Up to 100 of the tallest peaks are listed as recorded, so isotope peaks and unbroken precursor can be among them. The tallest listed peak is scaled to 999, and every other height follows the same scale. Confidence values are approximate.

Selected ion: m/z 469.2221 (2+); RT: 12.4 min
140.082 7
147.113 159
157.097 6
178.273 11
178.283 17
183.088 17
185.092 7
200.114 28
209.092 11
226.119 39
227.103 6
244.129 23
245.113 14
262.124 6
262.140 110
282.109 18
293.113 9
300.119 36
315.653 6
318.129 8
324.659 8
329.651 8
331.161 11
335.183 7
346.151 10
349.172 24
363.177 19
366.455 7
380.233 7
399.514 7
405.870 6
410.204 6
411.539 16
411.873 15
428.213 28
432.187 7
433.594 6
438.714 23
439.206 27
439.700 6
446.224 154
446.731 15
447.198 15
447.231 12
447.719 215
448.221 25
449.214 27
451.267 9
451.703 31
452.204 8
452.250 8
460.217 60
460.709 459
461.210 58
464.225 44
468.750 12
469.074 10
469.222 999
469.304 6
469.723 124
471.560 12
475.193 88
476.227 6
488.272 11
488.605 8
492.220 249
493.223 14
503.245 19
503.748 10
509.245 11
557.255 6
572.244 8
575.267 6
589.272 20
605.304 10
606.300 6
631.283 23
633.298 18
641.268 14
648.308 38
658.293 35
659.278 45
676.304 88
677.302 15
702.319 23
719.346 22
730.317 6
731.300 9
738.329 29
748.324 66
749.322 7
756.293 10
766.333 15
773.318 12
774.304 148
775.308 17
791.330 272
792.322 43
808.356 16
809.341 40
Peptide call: (carb)-RYEPSDK
P(correct): 90%
Lower-ranked matches: none in contention
Mods: carbamylation on the N-terminus | Formula: C39H60N12O15 | Error: -0.5 ppm | Backbone bonds with an ion: 6 of 6 | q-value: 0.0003 | Precursor neutral mass: 936.430 Da | Stretches of unproven order: none
Peak identities: y1 (147.113), internal-PS-CO (157.097), internal-PS (185.092), b1 (200.114), internal-EP-H2O (209.092), internal-EP (227.103), y2-H2O (244.129), y2-NH3 (245.113), y2 (262.140), internal-PSD-H2O (282.109), internal-YE (293.113), internal-PSD (300.119), b5-H2O++ (329.651), y3-H2O (331.161), a2 (335.183), b2-NH3 (346.151), y3 (349.172), b2 (363.177), y4-H2O (428.213), y4 (446.224), y4 isotope (447.231), parent-H2O++ (460.217), parent-NH3++ (460.709), parent-NH3++ isotope (461.210), a3 (464.225), parent++ (469.222), parent++ isotope (469.723), b3-NH3 (475.193), b3 (492.220), b3 isotope (493.223), y5-H2O (557.255), b4-NH3 (572.244), y5 (575.267), b4 (589.272), a5 (648.308), b5-H2O (658.293), b5-NH3 (659.278), b5 (676.304), b5 isotope (677.302), y6 (738.329), b6-H2O (773.318), b6-NH3 (774.304), b6-NH3 isotope (775.308), b6 (791.330)

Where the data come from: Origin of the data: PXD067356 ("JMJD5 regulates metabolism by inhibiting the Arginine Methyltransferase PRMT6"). Species in the dataset: Homo sapiens and Mus musculus. Recorded for this sample: genotype: JMJD5 catalytically dead mutant. The protein sample was treated with trypsin for digestion. Which instrument and fragmentation? Orbitrap Fusion Lumos and HCD.